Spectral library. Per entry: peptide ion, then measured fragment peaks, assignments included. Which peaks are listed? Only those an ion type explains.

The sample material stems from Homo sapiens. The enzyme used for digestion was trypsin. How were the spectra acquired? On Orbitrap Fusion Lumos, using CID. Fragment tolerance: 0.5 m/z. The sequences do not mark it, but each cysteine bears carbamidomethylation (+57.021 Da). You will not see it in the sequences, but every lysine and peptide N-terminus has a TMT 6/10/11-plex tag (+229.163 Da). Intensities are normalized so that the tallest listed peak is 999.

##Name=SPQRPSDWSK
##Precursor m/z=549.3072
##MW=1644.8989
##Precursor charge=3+
# Mass,Relative,ion
499.3,999,b7++
649.5,549,y3+
746.4,216,y4-H2O+
665.5,166,y9++
463.3,149,y2+
349.7,117,b4++
543.4,105,p-H2O+++
948.6,100,y6+
681.4,98,b4-NH3+
317.1,76,b1+
376.3,70,y1+
474.8,47,y6++
764.5,31,y4+
650.5,27,y3+ isotope
542.4,26,b3+
747.3,22,y4-H2O+ isotope
635.9,21,b9++
592.4,20,b8++
851.5,16,y5+
997.6,14,b7+
Confidence: high, 99%

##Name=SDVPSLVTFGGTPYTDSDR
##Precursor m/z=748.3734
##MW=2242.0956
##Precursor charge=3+
# Mass,Relative,ion
853.5,999,y7+
579.4,926,b9-H2O++
696.0,926,b12++
616.9,395,b10++
1068.6,308,y10+
514.9,305,b8++
1011.6,296,y9+
927.7,284,b7+
828.6,258,b6+
531.4,206,b3+
649.9,200,y12-H2O++
645.5,196,b11++
1028.7,177,b8+
1010.6,132,b8-H2O+
1298.6,131,y12-H2O+
599.4,117,y11-H2O++
954.5,111,y8+
608.2,109,b10-H2O++ or y11++
1197.6,102,y11-H2O+
593.3,101,y5+
816.9,101,b14-H2O++
658.9,93,y12++
854.5,90,y7+ isotope
715.6,81,b5+
588.4,77,b9++
687.0,72,b12-H2O++
1175.7,72,b9+
925.0,58,b16-H2O++
1232.8,55,b10+
699.4,52,y13-H2O++
1390.9,49,b12+
1069.5,46,y10+ isotope
Confidence: high, 99%

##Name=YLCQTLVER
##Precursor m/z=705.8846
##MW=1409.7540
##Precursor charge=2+
# Mass,Relative,ion
1236.7,999,b8+
1018.7,947,y8+
697.2,940,p-H2O++
905.6,704,y7+
1107.7,672,b7+
1008.6,654,b6+
393.2,570,b1+
895.6,438,b5+
506.4,335,b2+
666.4,267,b3+
794.5,213,b4+
877.6,198,b5-H2O+
745.6,195,y6+
617.5,185,y5+
365.3,180,a1+
516.4,122,y4+
990.6,107,b6-H2O+
287.2,82,y2-NH3+
478.4,70,a2+
980.7,69,a6+
386.3,69,y3-NH3+
599.5,66,y5-H2O+
1237.7,66,b8+ isotope
304.2,65,y2+
Confidence: high, 99%

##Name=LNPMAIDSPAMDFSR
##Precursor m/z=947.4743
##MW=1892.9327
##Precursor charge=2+
# Mass,Relative,ion
910.5,999,y8+
984.6,897,b7+
457.3,360,b2+
1437.7,292,y13+
409.3,278,y3+
756.5,216,b5+
869.6,214,b6+
685.4,177,b4+
1025.6,155,y9+
1485.9,150,b12+
893.4,144,y8-NH3+
1138.5,140,y10+
343.3,139,b1+
1071.7,134,b8+
1209.5,105,y11+
410.3,100,y3+ isotope
1551.7,96,y14+
686.5,88,b4+ isotope
892.4,86,y8-H2O+
823.5,85,y7+
524.4,58,y4+
728.5,57,a5+
1534.8,53,y14-NH3+
429.4,49,a2+
315.2,45,a1+
Confidence: high, 99%